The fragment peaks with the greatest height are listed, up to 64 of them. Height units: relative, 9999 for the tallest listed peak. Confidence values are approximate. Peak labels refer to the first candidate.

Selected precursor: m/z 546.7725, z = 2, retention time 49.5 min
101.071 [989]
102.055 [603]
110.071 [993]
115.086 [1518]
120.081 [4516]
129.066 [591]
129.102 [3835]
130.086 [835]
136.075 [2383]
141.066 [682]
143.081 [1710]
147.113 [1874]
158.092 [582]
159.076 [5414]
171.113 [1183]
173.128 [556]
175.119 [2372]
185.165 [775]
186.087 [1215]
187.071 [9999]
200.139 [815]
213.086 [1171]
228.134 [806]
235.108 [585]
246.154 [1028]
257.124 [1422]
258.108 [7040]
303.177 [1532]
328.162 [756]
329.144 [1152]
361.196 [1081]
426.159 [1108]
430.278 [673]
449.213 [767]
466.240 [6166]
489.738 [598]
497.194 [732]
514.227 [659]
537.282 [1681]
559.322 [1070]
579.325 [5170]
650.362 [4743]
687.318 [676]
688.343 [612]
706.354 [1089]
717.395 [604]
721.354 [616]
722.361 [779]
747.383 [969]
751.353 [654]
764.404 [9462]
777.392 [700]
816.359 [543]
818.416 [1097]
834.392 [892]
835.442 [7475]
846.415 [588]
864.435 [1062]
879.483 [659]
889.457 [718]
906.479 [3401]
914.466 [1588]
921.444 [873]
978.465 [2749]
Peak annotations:
175.12 y1+ +R
246.15 y2+ +A
303.18 y3+ +G
466.24 y4+ +Y
579.33 y5+ +I
650.36 y6+ +A
764.40 y7+ +N
835.44 y8+ +A
906.48 y9+ +A
187.07 b2+ +DA
258.11 b3+ +A
329.14 b4+ +A
514.23 b6+ +NA
158.09 y1-NH3+
449.21 y4-NH3+
747.38 y7-NH3+
818.42 y8-NH3+
889.46 y9-NH3+
426.16 b5-NH3+
497.19 b6-NH3+
159.08 a2+
101.07 internal GA-CO
115.09 internal AA-CO
129.07 internal GA
143.08 internal AA
186.09 internal AN
257.12 internal AAN
328.16 internal AAAN
136.08 imm(Y)
Interpretation: DAAANAIYGAR - secure
PTMs: none | Explained intensity: 68% | Cleavages seen: 9 of 10 | Taxon: Bacteroides intestinalis | Measured neutral mass: 1091.530 Da | Order not shown by the fragments: D1-A2

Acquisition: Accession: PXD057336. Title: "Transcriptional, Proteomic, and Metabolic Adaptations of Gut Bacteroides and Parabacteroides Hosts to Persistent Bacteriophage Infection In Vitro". Proteins were proteolysed with trypsin. Measured on Orbitrap Exploris 480 (HCD).